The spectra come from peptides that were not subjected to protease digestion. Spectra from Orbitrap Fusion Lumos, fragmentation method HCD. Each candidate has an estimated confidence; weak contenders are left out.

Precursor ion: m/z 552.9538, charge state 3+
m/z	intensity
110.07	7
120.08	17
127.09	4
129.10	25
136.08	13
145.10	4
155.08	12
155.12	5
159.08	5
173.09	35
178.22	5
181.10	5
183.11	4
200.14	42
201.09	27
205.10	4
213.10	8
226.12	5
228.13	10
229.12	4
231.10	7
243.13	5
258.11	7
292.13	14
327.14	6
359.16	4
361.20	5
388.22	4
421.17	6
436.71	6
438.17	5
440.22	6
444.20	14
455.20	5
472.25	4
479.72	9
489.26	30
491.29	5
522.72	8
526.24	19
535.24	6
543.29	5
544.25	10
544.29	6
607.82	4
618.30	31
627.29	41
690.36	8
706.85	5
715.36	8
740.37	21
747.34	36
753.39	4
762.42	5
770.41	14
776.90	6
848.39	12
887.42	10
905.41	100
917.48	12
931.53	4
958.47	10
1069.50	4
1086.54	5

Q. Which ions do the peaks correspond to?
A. 213.10 -> y2 +HG, 327.14 -> y3 +N, 455.20 -> y4 +Q, 526.24 -> y5 +A, 627.29 -> y6 +T, 740.37 -> y7 +I, 958.47 -> y9 +AF, 1086.54 -> y10 +Q, 607.82 -> y11++ +K, 715.36 -> y13++ +TN, 228.13 -> b2 +NI, 770.41 -> b7, 917.48 -> b8 +F, 438.17 -> y4-NH3, 1069.50 -> y10-NH3, 706.85 -> y13-NH3++, 753.39 -> b7-NH3, 200.14 -> a2, 472.25 -> int. TNKQ, 110.07 -> imm(H), 120.08 -> imm(F)

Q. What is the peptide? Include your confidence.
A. {"NITNKQAFITAQNHG": 0.99}
Probably mixed in: AEGTEEGARW/2 at m/z 553.25, with 201.09 -> b2, 205.10 -> y1, 258.11 -> b3, 359.16 -> b4, 361.20 -> y2, 489.26 -> y4, 618.30 -> y5, 747.34 -> y6, 848.39 -> y7, 905.41 -> y8